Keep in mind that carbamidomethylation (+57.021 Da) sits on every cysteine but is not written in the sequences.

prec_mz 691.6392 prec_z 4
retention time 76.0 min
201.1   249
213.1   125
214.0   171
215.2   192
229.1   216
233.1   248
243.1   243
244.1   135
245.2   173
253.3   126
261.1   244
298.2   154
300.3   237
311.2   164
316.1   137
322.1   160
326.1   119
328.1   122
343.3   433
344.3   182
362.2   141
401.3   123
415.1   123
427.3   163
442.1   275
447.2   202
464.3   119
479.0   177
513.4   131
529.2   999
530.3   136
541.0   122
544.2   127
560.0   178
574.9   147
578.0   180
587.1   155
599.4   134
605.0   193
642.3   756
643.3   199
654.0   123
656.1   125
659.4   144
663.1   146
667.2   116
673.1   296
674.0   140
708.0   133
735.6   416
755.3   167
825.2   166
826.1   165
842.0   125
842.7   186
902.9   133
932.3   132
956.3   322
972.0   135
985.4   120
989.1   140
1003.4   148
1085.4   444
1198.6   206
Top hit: ADLFIVETAALVHDLIDVKLPDTVR, probability 90%
Modifications: none
Precursor error: +2.1 ppm
Share of listed intensity explained: 11%
Backbone bonds with an ion: 7 of 24
Observed mass: 2762.528 Da
Order taken from the database: A1-L3, T8-A9, A10-D17, V18-R25
Labelled peaks:
b3 300.3
b4 447.2
y8++ 464.3
b6 659.4
y20+++ 735.6
y16++ 902.9
y18++ 989.1

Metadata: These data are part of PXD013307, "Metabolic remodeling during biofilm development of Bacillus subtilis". Origin (species): Bacillus subtilis subsp. subtilis NCIB 3610 = ATCC 6051 = DSM 10. Conditions of this sample: strain: NCIB 3610; material: pellicle biofilm cells; time: 32 h. The digest was prepared with trypsin. Ion dissociation was performed by HCD. Fragment m/z values are accurate only to about 0.5.